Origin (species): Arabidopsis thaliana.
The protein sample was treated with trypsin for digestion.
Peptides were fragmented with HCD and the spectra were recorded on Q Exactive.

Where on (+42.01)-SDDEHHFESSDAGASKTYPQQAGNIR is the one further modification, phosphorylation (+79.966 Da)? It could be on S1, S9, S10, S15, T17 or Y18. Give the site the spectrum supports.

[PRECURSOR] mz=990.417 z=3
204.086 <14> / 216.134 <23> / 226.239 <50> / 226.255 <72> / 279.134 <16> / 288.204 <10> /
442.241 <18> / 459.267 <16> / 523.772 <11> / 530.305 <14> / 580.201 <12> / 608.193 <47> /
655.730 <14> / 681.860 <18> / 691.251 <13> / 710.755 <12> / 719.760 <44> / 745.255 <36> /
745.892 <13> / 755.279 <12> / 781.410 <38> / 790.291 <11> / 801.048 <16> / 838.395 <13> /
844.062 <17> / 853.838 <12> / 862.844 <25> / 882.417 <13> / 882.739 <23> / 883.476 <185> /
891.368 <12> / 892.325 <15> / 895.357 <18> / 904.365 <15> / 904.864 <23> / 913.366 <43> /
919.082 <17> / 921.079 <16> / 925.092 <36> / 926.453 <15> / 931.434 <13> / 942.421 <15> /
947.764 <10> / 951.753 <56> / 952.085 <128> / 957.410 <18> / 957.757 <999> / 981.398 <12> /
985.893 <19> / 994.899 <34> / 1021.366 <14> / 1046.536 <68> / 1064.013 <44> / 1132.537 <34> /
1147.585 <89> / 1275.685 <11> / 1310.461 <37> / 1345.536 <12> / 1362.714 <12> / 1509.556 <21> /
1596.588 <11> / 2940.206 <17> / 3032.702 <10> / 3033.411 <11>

The site turns out to be S1: (+42.01)-S(+79.97)DDEHHFESSDAGASKTYPQQAGNIR. The observation of y20(2+) at 1064.013 and y21(2+) at 1132.537 is consistent with S1 and inconsistent with S9. y20(2+) at 1064.013 and y21(2+) at 1132.537 can be matched with the modification on S1, but not with it on S10. It is S1, and not S15, that fits y15(2+) at 781.410, y20(2+) at 1064.013 and y21(2+) at 1132.537.

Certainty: secure
Peak assignments: 216.13 internal-SK; 288.20 y2; 442.24 y8(2+); 459.27 y4; 523.77 y9(2+); 530.31 y5; 608.19 b5-98; 655.73 b11-98(2+); 681.86 y12(2+); 691.25 b12-98(2+); 719.76 b13-98(2+); 745.26 b6-98; 745.89 y14(2+); 755.28 b14-98(2+); 781.41 y15(2+); 844.06 y23(3+); 862.84 b16-98(2+); 883.48 y8; 892.33 b7-98; 913.37 b17-98(2+); 957.76 prec-98(3+); 994.90 b18-98(2+); 1021.37 b8-98; 1046.54 y9; 1064.01 y20(2+); 1132.54 y21(2+); 1147.59 y10; 1275.69 y11; 1310.46 b11-98; 1362.71 y12; 1509.56 b14-98; 1596.59 b15-98